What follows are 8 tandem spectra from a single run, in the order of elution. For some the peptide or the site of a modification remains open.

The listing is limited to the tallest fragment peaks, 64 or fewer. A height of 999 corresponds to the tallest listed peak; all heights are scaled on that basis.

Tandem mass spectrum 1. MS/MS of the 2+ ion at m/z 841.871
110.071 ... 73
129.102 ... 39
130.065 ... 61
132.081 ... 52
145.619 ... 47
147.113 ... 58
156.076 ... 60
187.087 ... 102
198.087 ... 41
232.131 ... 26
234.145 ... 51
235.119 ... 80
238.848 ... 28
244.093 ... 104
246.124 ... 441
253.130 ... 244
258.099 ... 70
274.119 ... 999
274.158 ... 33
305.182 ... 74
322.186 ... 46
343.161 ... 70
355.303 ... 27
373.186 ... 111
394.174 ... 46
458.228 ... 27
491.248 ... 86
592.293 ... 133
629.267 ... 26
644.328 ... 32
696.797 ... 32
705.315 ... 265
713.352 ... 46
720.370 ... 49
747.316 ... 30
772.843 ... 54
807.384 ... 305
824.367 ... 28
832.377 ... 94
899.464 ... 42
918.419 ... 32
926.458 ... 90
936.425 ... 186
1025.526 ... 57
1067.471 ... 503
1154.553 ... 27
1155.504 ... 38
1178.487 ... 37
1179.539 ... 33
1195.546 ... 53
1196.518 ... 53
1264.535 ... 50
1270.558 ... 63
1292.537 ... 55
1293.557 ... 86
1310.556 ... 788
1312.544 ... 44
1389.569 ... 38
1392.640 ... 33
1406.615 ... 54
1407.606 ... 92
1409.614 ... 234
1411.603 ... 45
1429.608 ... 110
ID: SWVN(deam)QMESQTGEASK (90%); else SWVNQ(deam)MESQTGEASK (5%)
Same sequence; the site is what is uncertain.
Elemental formula: C69H107N19O28S; Matched intensity: 66%; Cleavages seen: 10 of 14
Interpreted peaks (top candidate): {"147.113": "y1", "234.145": "y2", "305.182": "y3", "491.248": "y5", "592.293": "y6", "807.384": "y8", "936.425": "y9", "1067.471": "y10", "1310.556": "y12", "1409.614": "y13", "705.315": "y13^2", "274.119": "b2", "373.186": "b3", "747.316": "b6", "129.102": "y1-18", "918.419": "y9-18", "1178.487": "y11-17", "1292.537": "y12-18", "696.797": "y13-17^2", "246.124": "a2", "244.093": "internal-N(deam)Q", "343.161": "internal-VN(deam)Q"}

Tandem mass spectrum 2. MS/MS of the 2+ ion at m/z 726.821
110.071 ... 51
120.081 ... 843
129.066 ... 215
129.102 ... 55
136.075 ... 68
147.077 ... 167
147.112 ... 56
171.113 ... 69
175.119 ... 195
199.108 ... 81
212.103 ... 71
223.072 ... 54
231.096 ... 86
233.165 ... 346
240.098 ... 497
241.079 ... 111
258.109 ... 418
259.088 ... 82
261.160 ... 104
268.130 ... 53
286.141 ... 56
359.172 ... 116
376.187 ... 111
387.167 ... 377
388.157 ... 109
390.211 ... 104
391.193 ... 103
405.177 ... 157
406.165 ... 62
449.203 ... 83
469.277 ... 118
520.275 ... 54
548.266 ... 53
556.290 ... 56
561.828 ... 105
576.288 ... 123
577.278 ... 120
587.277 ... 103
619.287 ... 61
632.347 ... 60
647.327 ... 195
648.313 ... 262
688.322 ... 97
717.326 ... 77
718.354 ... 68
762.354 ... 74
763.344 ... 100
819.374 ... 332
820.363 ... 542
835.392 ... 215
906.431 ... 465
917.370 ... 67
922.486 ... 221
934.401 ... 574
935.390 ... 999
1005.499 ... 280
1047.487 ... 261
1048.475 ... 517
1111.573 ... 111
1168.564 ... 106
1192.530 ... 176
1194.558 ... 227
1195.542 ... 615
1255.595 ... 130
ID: EQFLDGDAWTN(deam)R (80%)
Interpreted peaks: {"175.119": "y1", "391.193": "y3", "577.278": "y4", "648.313": "y5", "763.344": "y6", "820.363": "y7", "935.390": "y8", "1048.475": "y9", "1195.542": "y10", "258.109": "b2", "405.177": "b3", "917.370": "y8-18", "240.098": "b2-18", "241.079": "b2-17", "387.167": "b3-18", "388.157": "b3-17", "233.165": "internal-FL-28", "261.160": "internal-FL", "286.141": "internal-LDG", "359.172": "internal-AWT", "376.187": "internal-FLD", "120.081": "immonium F"}

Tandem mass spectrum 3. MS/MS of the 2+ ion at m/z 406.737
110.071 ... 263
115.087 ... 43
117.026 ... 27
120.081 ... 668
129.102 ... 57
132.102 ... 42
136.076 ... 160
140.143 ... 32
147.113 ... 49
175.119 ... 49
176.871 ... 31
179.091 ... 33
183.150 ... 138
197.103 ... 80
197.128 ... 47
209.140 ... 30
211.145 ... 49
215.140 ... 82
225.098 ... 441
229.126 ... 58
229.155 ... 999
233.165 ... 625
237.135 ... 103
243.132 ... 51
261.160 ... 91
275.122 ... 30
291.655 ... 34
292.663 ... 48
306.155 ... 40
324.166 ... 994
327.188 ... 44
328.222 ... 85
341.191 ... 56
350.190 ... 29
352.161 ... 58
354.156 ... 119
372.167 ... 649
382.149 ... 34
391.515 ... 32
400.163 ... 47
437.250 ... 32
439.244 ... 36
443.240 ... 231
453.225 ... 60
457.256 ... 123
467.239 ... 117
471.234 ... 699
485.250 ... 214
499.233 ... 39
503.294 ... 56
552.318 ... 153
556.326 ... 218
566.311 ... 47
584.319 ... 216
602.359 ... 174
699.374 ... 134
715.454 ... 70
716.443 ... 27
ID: LFSHVPL (90%)
Elemental formula: C40H61N9O9; Matched intensity: 81%; Cleavages seen: 5 of 6; Specificity: one end was not made by the enzyme
Interpreted peaks: {"132.102": "y1", "229.155": "y2", "328.222": "y3", "552.318": "y5", "699.374": "y6", "350.190": "y6^2", "261.160": "b2", "485.250": "b4", "243.132": "b4^2", "584.319": "b5", "292.663": "b5^2", "341.191": "b6^2", "211.145": "y2-18", "467.239": "b4-18", "566.311": "b5-18", "233.165": "a2", "457.256": "a4", "556.326": "a5", "197.103": "internal-SH-28", "197.128": "internal-VP", "209.140": "internal-HV-28", "225.098": "internal-SH", "237.135": "internal-HV", "306.155": "internal-SHV-18", "324.166": "internal-SHV", "354.156": "internal-FSH-18", "372.167": "internal-FSH", "471.234": "internal-FSHV", "110.071": "immonium H", "120.081": "immonium F"}

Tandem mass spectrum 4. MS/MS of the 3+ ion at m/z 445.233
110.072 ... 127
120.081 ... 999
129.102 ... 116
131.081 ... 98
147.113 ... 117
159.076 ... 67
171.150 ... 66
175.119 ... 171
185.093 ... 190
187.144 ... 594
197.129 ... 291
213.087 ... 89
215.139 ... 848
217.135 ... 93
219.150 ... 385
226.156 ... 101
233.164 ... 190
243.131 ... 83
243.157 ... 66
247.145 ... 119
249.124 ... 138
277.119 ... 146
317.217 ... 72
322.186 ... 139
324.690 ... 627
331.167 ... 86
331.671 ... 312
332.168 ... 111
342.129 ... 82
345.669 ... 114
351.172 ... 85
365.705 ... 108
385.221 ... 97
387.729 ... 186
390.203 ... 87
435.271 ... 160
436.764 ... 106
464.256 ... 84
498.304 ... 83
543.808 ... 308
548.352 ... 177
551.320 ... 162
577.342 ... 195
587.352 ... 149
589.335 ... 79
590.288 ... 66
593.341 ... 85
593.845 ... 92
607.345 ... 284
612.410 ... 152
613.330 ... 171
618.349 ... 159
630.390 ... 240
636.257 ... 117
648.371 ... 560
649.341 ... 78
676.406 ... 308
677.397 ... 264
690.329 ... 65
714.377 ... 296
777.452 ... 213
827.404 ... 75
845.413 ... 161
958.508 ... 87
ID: VFELMTN(deam)LHTK (98%)
Elemental formula: C60H96N14O18S; Matched intensity: 24%; Cleavages seen: 8 of 10
Interpreted peaks: {"147.113": "y1", "385.221": "y3", "498.304": "y4", "613.330": "y5", "714.377": "y6", "845.413": "y7", "958.508": "y8", "247.145": "b2", "129.102": "y1-18", "827.404": "y7-18", "219.150": "a2", "390.203": "internal-FEL", "110.072": "immonium H", "120.081": "immonium F"}

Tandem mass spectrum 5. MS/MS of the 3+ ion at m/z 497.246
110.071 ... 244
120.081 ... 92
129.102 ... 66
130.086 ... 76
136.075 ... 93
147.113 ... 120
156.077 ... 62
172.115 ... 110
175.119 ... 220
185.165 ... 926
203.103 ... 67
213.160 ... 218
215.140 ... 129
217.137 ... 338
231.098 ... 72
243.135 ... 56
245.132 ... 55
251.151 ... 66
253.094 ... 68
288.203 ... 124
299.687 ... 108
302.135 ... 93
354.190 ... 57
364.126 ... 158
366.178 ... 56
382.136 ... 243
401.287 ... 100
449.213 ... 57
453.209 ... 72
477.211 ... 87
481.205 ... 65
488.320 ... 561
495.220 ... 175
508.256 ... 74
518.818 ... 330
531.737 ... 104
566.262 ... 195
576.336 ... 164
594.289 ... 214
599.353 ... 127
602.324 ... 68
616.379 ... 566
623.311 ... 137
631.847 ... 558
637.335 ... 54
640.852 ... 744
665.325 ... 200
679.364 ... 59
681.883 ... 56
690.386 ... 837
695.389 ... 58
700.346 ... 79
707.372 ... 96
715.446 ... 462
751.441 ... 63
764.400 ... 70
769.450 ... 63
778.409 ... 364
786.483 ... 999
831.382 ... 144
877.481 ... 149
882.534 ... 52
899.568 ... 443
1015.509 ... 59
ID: MLTEAIMHDCVVK (75%)
Interpreted peaks: {"147.113": "y1", "700.346": "y6", "831.382": "y7", "1015.509": "y9", "508.256": "y9^2", "623.311": "y11^2", "245.132": "b2", "129.102": "y1-18", "130.086": "y1-17", "217.137": "a2", "110.071": "immonium H"}

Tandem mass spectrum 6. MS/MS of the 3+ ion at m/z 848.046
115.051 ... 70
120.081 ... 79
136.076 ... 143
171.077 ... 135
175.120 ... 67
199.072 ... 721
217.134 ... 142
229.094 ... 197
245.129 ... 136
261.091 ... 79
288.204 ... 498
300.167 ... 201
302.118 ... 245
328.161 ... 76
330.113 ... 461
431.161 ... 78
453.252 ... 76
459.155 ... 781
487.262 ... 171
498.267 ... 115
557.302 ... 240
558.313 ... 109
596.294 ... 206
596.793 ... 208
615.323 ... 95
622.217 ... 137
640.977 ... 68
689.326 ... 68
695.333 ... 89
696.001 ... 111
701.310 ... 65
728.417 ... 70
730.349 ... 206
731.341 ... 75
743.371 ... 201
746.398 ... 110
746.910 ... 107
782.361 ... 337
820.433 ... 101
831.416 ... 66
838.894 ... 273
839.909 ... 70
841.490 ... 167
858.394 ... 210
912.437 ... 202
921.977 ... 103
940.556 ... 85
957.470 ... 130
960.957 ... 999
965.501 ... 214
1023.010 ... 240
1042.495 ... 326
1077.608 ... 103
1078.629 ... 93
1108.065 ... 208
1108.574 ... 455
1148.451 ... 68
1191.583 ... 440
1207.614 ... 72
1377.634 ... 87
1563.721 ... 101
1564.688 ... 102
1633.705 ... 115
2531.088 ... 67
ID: (+26)-DGMEYPFIGEGEPHVDGEPGDLR (90%)
Matched intensity: 64%; Cleavages seen: 15 of 22
Interpreted peaks: {"175.120": "y1", "288.204": "y2", "557.302": "y5", "743.371": "y7", "858.394": "y8", "957.470": "y9", "1191.583": "y11", "596.294": "y11^2", "1377.634": "y13", "689.326": "y13^2", "1563.721": "y15", "782.361": "y15^2", "838.894": "y16^2", "912.437": "y17^2", "960.957": "y18^2", "1042.495": "y19^2", "199.072": "b2", "330.113": "b3", "459.155": "b4", "622.217": "b5", "171.077": "a2", "302.118": "a3", "431.161": "a4", "217.134": "internal-PF-28", "245.129": "internal-PF", "261.091": "internal-ME", "120.081": "immonium F", "136.076": "immonium Y", "596.793": "y11^2 iso1"}

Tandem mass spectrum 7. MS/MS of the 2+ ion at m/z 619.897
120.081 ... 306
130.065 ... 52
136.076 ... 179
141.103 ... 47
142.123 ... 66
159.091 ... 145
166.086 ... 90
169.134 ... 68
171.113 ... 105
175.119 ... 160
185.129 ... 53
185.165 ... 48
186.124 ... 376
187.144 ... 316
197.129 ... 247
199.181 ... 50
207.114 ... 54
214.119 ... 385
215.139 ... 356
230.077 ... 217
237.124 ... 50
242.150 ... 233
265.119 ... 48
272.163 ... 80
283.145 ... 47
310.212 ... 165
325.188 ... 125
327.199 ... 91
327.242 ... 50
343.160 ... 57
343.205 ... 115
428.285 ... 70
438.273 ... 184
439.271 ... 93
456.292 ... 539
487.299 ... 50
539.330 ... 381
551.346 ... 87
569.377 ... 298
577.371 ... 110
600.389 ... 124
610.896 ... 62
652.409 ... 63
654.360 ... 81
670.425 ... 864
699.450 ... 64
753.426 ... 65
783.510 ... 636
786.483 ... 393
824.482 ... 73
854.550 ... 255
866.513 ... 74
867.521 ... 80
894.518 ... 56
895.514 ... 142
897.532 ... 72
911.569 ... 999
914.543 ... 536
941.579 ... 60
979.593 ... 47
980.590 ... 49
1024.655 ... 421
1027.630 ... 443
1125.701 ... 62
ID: LTLGALTLPLAR (99%)
Elemental formula: C57H103N15O15; Matched intensity: 50%; Cleavages seen: 7 of 11; Specificity: one end was not made by the enzyme
Interpreted peaks: {"175.119": "y1", "456.292": "y4", "854.550": "y8", "911.569": "y9", "1024.655": "y10", "1125.701": "y11", "215.139": "b2", "670.425": "b7", "783.510": "b8", "439.271": "y4-17", "327.199": "y6-17^2", "197.129": "b2-18", "310.212": "b3-18", "438.273": "b5-18", "652.409": "b7-18", "187.144": "a2", "610.896": "p-18^2", "171.113": "internal-LG", "185.129": "internal-AL", "242.150": "internal-LGA", "272.163": "internal-TLG"}

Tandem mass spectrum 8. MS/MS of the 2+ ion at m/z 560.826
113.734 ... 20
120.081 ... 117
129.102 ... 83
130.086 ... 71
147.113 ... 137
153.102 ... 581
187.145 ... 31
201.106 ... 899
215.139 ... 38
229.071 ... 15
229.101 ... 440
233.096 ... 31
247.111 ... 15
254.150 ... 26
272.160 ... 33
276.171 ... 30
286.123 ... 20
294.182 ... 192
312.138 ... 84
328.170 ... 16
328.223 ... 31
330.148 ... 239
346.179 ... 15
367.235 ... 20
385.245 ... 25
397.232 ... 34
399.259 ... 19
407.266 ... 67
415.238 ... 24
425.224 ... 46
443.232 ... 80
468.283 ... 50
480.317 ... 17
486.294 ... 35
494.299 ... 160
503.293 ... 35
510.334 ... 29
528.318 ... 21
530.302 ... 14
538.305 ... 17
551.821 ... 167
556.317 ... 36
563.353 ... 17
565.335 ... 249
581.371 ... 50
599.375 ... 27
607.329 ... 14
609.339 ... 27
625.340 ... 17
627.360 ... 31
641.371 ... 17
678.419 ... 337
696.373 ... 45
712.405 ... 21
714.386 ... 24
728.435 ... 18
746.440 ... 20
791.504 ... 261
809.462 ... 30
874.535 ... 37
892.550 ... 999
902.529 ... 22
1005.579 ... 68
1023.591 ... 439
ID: PMTLLASLFK (99%)
Elemental formula: C53H89N11O13S; Matched intensity: 84%; Cleavages seen: 9 of 9
Interpreted peaks: {"147.113": "y1", "294.182": "y2", "407.266": "y3", "494.299": "y4", "565.335": "y5", "678.419": "y6", "791.504": "y7", "892.550": "y8", "1023.591": "y9", "229.101": "b2", "330.148": "b3", "443.232": "b4", "556.317": "b5", "627.360": "b6", "714.386": "b7", "129.102": "y1-18", "130.086": "y1-17", "276.171": "y2-18", "874.535": "y8-18", "1005.579": "y9-18", "503.293": "y9-18^2", "312.138": "b3-18", "425.224": "b4-18", "538.305": "b5-18", "609.339": "b6-18", "696.373": "b7-18", "809.462": "b8-18", "201.106": "a2", "415.238": "a4", "528.318": "a5", "551.821": "p-18^2", "187.145": "internal-TL-28", "215.139": "internal-TL", "233.096": "internal-MT", "254.150": "internal-LAS-18", "272.160": "internal-LAS", "328.170": "internal-MTL-18", "328.223": "internal-TLL", "346.179": "internal-MTL", "385.245": "internal-LLAS", "399.259": "internal-TLLA", "120.081": "immonium F"}

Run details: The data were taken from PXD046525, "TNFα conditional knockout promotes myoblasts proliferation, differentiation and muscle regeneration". The sample was prepared from Mus musculus. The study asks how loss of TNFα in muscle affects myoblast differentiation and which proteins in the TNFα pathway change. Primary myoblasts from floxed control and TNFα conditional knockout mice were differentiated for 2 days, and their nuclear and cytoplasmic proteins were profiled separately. The sample: material: primary myoblasts; genotype: floxed control (Tnf flox); time: 2 days differentiation; extract: cytoplasmic protein fraction. Protease for the digest: trypsin. MS instrument: Orbitrap Exploris 480 | fragmentation: HCD.